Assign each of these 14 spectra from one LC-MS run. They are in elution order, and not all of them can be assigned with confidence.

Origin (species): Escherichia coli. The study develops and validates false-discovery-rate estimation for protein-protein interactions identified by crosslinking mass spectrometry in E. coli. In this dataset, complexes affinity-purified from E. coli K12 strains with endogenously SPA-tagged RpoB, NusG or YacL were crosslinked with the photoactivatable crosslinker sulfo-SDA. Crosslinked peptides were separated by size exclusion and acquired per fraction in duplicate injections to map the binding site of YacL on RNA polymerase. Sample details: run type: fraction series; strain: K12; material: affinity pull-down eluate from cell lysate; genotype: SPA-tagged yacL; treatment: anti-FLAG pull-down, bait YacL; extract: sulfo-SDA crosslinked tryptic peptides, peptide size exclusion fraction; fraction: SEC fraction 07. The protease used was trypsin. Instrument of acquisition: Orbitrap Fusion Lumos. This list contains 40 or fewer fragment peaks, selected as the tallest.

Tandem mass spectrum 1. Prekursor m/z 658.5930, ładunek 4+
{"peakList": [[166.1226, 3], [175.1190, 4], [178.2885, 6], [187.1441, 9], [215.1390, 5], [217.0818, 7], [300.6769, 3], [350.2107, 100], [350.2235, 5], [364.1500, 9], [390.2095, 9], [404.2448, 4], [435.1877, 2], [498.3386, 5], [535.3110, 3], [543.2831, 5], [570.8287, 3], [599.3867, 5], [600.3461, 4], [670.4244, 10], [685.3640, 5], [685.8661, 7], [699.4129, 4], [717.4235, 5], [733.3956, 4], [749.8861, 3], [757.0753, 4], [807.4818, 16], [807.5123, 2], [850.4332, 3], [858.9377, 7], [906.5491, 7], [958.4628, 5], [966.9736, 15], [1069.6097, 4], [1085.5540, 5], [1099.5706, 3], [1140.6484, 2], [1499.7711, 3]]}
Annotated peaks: y1 175.1190; a2 187.1441; b2 215.1390; b6^2+ 300.6769; b7^2+ 350.2107; b6 600.3461; b7 699.4129; b21^3+ 733.3956; b22^3+ 757.0753; y18-17^2+ 958.4628; y18^2+ 966.9736; b21^2+ 1099.5706
Peptide: LTEGAKVEVVEAQSATTPEEKATSR (0.60); alternatively another sequence or form (0.40)

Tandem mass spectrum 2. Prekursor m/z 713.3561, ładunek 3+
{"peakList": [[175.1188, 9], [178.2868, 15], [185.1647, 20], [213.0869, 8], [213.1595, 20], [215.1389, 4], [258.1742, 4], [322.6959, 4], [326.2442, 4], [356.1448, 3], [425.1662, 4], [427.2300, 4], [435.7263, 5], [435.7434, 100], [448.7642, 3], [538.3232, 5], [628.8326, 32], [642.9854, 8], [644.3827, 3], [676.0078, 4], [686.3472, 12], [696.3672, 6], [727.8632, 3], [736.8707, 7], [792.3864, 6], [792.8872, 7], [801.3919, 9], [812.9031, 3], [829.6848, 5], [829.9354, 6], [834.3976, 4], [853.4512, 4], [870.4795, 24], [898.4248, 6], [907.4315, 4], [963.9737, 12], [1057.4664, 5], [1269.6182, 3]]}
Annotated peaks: -
Peptide: no confident match

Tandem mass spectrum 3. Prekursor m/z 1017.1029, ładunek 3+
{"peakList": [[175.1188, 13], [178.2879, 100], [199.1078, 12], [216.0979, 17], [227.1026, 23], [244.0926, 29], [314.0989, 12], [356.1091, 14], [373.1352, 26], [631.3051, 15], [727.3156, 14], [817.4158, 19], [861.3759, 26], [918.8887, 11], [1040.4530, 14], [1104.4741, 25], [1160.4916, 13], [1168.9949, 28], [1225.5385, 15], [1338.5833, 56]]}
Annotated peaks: -
Peptide: none found

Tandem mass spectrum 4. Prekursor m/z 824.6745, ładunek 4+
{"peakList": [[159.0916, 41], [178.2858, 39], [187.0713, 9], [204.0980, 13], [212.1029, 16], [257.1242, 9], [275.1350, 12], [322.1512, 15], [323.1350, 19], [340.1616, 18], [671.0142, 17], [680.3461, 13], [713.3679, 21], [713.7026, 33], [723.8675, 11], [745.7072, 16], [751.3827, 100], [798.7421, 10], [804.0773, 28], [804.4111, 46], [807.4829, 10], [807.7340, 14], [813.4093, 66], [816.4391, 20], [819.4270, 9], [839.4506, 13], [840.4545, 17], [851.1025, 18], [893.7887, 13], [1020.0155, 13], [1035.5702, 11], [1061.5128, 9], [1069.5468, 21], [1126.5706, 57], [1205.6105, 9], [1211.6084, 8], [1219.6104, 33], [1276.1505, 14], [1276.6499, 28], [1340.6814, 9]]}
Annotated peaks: -
Peptide: not identified

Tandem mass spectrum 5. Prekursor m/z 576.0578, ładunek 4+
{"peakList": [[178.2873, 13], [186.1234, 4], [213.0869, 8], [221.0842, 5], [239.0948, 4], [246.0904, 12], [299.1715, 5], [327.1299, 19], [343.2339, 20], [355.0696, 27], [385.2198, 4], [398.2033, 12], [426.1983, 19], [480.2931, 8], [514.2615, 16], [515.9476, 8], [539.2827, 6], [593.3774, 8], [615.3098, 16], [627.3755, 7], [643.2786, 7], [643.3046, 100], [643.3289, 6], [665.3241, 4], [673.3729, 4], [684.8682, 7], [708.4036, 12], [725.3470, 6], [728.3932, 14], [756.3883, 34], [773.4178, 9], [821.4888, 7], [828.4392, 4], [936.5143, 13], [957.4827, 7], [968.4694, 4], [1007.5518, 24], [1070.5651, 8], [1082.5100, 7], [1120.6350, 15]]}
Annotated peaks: internal PD 213.0869; internal PDN 327.1299; y3 343.2339; b3 385.2198; internal PDNV 426.1983; y4 480.2931; b4 514.2615; y14^3+ 515.9476; internal PDNVI 539.2827; y5 593.3774; a5 615.3098; b5 643.3046; y6 708.4036; a6 728.3932; b6 756.3883; y14^2+ 773.4178; y7 821.4888; y8 936.5143; b8 968.4694; y9 1007.5518; b9 1082.5100; y10 1120.6350
Peptide: RDLEEIPDNVIADLDIHPVK (0.99)
Precursor error: +0.4 ppm | Explained intensity: 72%

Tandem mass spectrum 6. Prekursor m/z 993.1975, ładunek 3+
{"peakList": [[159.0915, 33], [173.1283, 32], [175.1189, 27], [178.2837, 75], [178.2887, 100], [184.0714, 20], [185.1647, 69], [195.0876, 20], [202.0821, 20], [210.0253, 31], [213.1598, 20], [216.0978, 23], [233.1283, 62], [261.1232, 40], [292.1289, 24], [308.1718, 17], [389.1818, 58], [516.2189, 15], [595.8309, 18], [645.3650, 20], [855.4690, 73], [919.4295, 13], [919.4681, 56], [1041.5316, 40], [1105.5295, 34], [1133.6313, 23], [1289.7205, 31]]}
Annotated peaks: -
Peptide: unidentified

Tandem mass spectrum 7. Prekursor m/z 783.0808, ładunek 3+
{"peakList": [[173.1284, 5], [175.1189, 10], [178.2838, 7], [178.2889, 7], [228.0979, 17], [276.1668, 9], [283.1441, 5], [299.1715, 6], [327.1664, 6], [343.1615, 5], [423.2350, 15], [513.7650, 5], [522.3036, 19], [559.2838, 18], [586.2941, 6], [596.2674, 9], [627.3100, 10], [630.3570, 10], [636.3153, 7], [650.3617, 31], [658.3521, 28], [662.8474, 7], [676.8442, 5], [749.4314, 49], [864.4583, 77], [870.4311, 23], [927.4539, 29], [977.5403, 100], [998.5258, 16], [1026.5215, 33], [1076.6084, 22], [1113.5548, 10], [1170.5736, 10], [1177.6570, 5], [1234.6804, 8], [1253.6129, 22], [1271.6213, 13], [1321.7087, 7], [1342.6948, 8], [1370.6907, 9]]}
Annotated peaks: y1 175.1189; y2 276.1668; internal DVQ 343.1615; y3 423.2350; y4 522.3036; b5 559.2838; b13-17^2+ 627.3100; a6 630.3570; y5 650.3617; b6 658.3521; b14-17^2+ 676.8442; y6 749.4314; y7 864.4583; y8 977.5403; y9 1076.6084; y10 1177.6570; y11 1234.6804; b13-17 1253.6129; y12 1321.7087
Peptide: DSSLRVPNGVSGTVIDVQVFTR selected as M+1 (0.90)
Explained intensity: 65%

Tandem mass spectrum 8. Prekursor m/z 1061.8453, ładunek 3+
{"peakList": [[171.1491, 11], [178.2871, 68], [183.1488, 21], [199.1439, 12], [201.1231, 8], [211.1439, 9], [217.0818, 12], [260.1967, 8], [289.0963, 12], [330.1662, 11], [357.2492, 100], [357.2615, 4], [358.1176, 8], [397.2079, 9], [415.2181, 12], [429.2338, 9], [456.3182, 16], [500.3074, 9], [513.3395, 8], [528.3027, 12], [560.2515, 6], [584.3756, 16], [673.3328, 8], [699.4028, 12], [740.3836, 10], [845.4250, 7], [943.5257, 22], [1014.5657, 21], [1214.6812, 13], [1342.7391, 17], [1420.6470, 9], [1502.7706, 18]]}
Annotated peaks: a2 171.1491; internal PI-28 183.1488; b2 199.1439; internal SL 201.1231; internal PI 211.1439; internal SE 217.0818; y2 260.1967; internal C[+57.0215]GA 289.0963; internal SEI 330.1662; y3 357.2492; b4-18 397.2079; b4 415.2181; internal VSEI 429.2338; y4 456.3182; a5 500.3074; y5 513.3395; b5 528.3027; y6 584.3756; y7 699.4028; b7-18 740.3836; b8 845.4250; y9 943.5257; y10 1014.5657; y12 1214.6812; y14 1342.7391; y15 1502.7706
Peptide: VVSEITESNGSSSM[+15.9949]ASVC[+57.0215]GASLALMDAGVPIK (0.90)
Precursor error: -0.1 ppm | Explained intensity: 80%

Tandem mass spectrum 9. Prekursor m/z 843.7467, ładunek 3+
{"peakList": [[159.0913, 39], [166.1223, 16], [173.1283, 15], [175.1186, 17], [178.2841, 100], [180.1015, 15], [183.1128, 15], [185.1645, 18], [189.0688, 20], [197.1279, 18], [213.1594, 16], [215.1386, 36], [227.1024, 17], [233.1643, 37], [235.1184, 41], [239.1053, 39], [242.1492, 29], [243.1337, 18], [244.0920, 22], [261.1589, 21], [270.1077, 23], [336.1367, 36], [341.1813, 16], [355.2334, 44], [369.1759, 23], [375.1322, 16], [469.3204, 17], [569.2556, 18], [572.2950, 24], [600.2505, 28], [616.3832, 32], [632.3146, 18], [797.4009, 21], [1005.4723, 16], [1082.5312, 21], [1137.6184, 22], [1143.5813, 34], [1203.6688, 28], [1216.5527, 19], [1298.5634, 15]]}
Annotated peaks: -
Peptide: no confident match

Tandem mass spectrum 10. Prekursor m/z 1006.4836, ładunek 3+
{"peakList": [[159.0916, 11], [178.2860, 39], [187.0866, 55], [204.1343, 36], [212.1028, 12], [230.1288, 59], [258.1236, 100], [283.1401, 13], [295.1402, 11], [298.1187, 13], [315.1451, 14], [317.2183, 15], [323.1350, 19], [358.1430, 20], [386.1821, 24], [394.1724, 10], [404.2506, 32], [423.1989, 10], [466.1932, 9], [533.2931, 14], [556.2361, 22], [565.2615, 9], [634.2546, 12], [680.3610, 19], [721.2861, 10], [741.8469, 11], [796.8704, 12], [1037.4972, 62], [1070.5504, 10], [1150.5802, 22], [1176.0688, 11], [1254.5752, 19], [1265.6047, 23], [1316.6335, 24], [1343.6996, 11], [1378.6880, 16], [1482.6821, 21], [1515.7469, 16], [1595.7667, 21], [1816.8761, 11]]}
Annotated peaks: imm W 159.0916; y2 204.1343; internal PGG 212.1028; a2 230.1288; b2 258.1236; internal QPG 283.1401; internal WQ 315.1451; y3 317.2183; internal PME 358.1430; b3 386.1821; y4 404.2506; y5 533.2931; internal PMEFE 634.2546; y6 680.3610; internal PMEFES 721.2861; y9 1037.4972; y10 1150.5802; y11 1265.6047; y25^2+ 1316.6335; y12 1378.6880; y13 1515.7469; y16 1816.8761
Peptide: AWQPGGAGTDFLTEAHLDLPMEFESIGK (0.90)
Precursor error: +0.4 ppm | Explained intensity: 64%

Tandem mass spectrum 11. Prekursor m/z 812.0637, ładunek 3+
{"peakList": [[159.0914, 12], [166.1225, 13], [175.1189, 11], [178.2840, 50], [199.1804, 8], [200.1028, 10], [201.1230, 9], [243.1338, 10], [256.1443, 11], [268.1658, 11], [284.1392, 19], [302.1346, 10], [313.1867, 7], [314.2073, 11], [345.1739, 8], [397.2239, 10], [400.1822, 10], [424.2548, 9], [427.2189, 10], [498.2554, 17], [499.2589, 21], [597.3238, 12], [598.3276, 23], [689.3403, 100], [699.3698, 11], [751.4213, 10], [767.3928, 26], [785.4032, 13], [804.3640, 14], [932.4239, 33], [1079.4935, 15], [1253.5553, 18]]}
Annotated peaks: imm W 159.0914; y1 175.1189; b2 200.1028; internal LS 201.1230; internal IE 243.1338; internal PW-28 256.1443; internal PW 284.1392; b3 313.1867; y7^2+ 345.1739; internal LPW 397.2239; y7 689.3403; b7-18 767.3928; b7 785.4032; y8 804.3640; y10 932.4239; y11 1079.4935; y13 1253.5553
Peptide: QAIEETLPWLSSFGADPAGGMTR (0.85); alternatively another sequence or form (0.15)
Precursor error: +2.4 ppm | Explained intensity: 59%

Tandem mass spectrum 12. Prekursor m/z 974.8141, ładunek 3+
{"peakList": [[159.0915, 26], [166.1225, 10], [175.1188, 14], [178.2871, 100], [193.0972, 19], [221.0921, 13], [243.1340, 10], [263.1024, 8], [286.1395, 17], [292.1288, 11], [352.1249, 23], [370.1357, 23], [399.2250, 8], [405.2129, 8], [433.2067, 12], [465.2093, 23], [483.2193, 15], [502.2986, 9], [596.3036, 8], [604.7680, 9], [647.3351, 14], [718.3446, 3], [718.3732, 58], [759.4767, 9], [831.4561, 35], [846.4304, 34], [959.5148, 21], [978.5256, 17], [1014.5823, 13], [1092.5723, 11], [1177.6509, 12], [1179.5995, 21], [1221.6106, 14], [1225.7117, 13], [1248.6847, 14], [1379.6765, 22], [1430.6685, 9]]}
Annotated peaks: imm W 159.0915; y1 175.1188; a2 193.0972; b2 221.0921; internal IE 243.1340; b3 292.1288; y3 433.2067; y5 647.3351; y6 718.3732; y7 831.4561; y8 978.5256; y9 1092.5723; y10 1179.5995; y12 1379.6765; b13 1430.6685
Peptide: GYAWLDTGTHQSLIEASNFIATIEER (0.90)
Precursor error: +0.3 ppm | Explained intensity: 43%

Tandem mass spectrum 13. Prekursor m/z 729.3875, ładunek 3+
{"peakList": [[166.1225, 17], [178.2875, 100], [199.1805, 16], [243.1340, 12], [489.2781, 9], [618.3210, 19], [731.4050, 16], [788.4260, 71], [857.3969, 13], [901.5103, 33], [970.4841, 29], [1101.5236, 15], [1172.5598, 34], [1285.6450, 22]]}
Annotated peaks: internal EL 243.1340; y4 489.2781; y5 618.3210; y6 731.4050; y7 788.4260; b7 857.3969; y8 901.5103; b8 970.4841; b9 1101.5236; b10 1172.5598; b11 1285.6450
Peptide: IDDRIDELMALLGLESNLR (0.99)
Precursor error: -0.3 ppm | Explained intensity: 67%

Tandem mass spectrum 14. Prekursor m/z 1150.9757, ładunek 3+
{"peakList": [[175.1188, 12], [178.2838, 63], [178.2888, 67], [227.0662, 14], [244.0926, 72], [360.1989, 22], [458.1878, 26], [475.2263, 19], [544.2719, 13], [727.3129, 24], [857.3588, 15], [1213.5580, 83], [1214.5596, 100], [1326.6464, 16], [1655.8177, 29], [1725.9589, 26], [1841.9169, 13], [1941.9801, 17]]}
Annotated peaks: -
Peptide: none found